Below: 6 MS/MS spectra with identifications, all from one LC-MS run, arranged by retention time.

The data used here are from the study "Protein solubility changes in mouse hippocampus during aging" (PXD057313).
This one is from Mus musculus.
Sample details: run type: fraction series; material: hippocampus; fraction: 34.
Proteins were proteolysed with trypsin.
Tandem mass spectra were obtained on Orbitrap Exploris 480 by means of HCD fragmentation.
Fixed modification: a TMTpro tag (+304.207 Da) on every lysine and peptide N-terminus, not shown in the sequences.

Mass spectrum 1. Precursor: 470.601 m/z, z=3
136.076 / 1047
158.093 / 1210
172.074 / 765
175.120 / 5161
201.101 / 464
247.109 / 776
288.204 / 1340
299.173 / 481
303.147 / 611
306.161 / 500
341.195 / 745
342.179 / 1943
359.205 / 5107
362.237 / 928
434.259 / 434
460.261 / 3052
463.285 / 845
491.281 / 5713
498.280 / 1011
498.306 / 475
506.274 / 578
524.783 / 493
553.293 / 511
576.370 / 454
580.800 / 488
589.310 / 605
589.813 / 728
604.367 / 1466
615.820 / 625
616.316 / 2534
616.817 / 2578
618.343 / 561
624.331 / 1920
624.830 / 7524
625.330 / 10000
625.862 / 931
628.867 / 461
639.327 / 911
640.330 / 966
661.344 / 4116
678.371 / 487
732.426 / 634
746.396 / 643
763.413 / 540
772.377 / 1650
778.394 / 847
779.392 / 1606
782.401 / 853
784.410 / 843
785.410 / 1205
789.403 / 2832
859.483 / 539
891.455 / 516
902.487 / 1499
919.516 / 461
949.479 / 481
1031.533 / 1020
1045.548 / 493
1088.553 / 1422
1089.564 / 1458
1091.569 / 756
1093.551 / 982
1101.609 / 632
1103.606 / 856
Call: GELQYRPSR
Conf.: 99%
Theoretical neutral mass: 1408.7748 Da
Bond coverage: 6 of 8
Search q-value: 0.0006
Precursor neutral mass: 1408.781 Da
Annotated peaks:
- b2, 491.281
- y1, 175.120
- y3, 359.205
- y5-NH3, 661.344
- y7²⁺, 460.261
- y6-NH3, 789.403
- y3-NH3, 342.179
- y7-NH3, 902.487
- b3, 604.367
- y1-NH3, 158.093
- imm. Y, 136.076
- y8-NH3, 1031.533
- y4-NH3, 498.280
- b1, 362.237
- a2, 463.285
- y3-H2O, 341.195
- b4, 732.426
- b8²⁺, 618.343
- y8²⁺, 524.783
- y5, 678.371
- y7, 919.516
- a3, 576.370

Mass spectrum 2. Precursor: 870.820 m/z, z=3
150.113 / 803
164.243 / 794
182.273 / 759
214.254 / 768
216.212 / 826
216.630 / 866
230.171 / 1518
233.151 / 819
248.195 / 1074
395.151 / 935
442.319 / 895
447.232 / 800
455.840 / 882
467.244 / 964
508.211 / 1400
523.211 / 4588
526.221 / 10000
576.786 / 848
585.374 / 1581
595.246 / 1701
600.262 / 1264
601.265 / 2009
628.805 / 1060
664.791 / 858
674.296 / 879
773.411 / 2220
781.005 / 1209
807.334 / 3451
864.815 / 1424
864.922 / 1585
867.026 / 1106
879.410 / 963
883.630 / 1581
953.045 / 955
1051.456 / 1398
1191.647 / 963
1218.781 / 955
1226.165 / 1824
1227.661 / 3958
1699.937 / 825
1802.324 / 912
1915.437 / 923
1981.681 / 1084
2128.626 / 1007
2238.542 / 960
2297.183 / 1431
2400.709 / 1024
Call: SEEGGDGDEKDKK
Conf.: 90%
Theoretical neutral mass: 2609.4291 Da
Bond coverage: 3 of 12
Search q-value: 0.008
Precursor neutral mass: 2609.438 Da
Annotated peaks:
- y2, 883.630
- p-H2O³⁺, 864.815
- b8, 1051.456
- b6, 879.410
- y2²⁺, 442.319

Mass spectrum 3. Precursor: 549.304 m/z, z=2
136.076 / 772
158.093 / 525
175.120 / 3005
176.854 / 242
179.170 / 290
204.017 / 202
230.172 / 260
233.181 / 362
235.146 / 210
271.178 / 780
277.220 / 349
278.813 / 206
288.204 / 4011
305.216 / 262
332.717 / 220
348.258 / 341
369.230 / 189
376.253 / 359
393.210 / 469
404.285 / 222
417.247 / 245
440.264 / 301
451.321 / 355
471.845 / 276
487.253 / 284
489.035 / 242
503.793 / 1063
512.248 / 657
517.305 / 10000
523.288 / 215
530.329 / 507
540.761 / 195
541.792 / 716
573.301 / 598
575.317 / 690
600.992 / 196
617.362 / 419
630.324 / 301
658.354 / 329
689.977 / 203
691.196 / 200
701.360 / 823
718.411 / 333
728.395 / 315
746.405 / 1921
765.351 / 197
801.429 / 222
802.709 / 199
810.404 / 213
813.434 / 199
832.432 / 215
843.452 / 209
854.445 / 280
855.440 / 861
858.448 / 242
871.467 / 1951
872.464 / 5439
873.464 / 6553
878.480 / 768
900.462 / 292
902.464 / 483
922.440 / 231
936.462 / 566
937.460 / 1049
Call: AM[+15.9949]ASELR
Conf.: 98%
Theoretical neutral mass: 1096.5871 Da
Bond coverage: 5 of 6
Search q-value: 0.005
Precursor neutral mass: 1096.593 Da
Annotated peaks:
- p-CH4SO²⁺, 517.305
- y2, 288.204
- y1, 175.120
- b5-CH4SO, 746.405
- y2-NH3, 271.178
- y5, 575.317
- y1-NH3, 158.093
- b3-CH4SO, 530.329
- b4-CH4SO, 617.362
- b1, 376.253
- a1, 348.258
- y6-CH4SO, 658.354
- y4-NH3, 487.253
- cleaved tag, 305.216
- y3, 417.247
- b2, 523.288
- b5, 810.404

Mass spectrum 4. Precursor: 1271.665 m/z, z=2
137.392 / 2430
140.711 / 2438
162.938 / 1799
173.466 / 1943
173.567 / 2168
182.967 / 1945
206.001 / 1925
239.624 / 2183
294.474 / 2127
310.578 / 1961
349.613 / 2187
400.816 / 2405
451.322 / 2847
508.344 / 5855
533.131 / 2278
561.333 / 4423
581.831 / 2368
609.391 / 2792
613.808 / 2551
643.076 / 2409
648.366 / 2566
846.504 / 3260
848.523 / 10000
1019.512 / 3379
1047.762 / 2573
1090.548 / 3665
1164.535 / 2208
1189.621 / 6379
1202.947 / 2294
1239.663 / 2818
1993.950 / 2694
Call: NAASQQDAVTEGAM[+15.9949]PAATGK
Conf.: 90%
Theoretical neutral mass: 2541.2990 Da
Bond coverage: 9 of 19
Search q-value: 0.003
Precursor neutral mass: 2541.315 Da
Annotated peaks:
- y6, 848.523
- b9, 1189.621
- y2, 508.344
- b3, 561.333
- b8, 1090.548
- b7, 1019.512
- y1, 451.322
- p-CH4SO²⁺, 1239.663
- y3, 609.391
- b4, 648.366

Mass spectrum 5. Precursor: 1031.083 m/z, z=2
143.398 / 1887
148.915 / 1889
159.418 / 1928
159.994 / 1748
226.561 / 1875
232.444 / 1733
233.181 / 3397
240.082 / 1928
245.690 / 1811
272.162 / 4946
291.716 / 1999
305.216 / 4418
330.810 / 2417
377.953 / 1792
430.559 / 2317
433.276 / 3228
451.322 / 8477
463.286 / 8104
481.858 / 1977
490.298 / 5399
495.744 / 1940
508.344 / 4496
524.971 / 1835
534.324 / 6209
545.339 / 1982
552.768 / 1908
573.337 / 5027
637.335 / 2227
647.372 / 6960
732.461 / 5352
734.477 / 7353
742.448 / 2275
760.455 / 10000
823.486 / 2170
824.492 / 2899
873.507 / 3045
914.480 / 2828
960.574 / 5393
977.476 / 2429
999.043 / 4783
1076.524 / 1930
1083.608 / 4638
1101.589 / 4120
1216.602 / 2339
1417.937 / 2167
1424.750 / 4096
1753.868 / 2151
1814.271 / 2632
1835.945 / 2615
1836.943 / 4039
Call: QTPIENNPEPSVK
Conf.: 99%
Theoretical neutral mass: 2060.1399 Da
Bond coverage: 7 of 12
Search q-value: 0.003
Precursor neutral mass: 2060.151 Da
Annotated peaks:
- y1, 451.322
- y4, 734.477
- b2, 534.324
- y6, 960.574
- cleaved tag, 305.216
- b7, 1101.589
- b10, 1424.750
- b1, 433.276
- b5, 873.507

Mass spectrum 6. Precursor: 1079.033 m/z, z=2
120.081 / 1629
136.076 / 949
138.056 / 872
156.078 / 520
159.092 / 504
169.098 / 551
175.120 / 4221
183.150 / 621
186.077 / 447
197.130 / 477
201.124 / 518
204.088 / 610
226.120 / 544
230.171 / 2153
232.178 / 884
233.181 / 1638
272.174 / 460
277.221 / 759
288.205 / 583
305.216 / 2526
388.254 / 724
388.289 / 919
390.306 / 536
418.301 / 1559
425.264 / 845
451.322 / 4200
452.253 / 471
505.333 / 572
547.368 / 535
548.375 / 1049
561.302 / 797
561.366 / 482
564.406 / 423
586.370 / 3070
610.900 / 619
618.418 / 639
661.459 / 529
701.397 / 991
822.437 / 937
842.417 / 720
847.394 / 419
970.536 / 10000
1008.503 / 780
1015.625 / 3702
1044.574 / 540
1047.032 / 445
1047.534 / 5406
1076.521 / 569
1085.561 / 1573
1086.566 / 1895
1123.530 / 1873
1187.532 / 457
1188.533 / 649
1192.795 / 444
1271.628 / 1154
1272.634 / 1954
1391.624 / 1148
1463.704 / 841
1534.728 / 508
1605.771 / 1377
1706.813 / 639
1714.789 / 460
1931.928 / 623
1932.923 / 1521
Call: M[+15.9949]TAFDADDPATDNALLR
Conf.: 99%
Theoretical neutral mass: 2156.0380 Da
Bond coverage: 8 of 16
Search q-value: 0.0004
Precursor neutral mass: 2156.051 Da
Annotated peaks:
- y9, 970.536
- y1, 175.120
- y5, 586.370
- cleaved tag, 305.216
- y10 M+1, 1086.566
- b8-CH4SO, 1123.530
- imm. F, 120.081
- y10, 1085.561
- y12, 1271.628
- y6, 701.397
- b5-CH4SO, 822.437
- b7-CH4SO, 1008.503
- b8 M+1, 1188.533
- y2, 288.205
- b1, 452.253
- b8, 1187.532
- p-CH4SO²⁺, 1047.032